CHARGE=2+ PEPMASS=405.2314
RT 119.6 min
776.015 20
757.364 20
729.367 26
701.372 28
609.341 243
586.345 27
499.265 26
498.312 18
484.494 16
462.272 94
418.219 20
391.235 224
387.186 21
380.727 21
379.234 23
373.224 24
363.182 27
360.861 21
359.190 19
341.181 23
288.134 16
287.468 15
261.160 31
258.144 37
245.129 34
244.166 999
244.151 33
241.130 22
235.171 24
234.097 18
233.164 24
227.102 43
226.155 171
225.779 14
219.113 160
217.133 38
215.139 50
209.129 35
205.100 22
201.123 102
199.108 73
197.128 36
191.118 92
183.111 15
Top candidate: SIFAFPK
Match confidence: confident, 99%
Mods: none
Monoisotopic mass: 808.4483 Da
Precursor mass error: -0.1 ppm
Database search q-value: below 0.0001
Source protein: RecBCD enzyme subunit RecB (recB, Q8KDI1)
Protein positions: 947-953
Measured neutral mass: 808.448 Da
Stretches of unproven order: S1-I2, P6-K7
Peak annotations: {"244.166": "y2", "609.341": "y5", "391.235": "y3", "226.155": "y2-H2O", "219.113": "internal FA", "201.123": "b2", "462.272": "y4", "191.118": "internal FA-CO", "217.133": "internal FP-CO", "245.129": "internal FP", "261.160": "internal IF", "373.224": "y3-H2O", "233.164": "internal IF-CO", "183.111": "b2-H2O"}

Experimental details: The sample was taken from Chlorobaculum tepidum TLS. Conditions of this sample: material: whole cell lysate; time: 40 hours post incubation. The proteins had been digested by trypsin. Peptides were fragmented with HCD.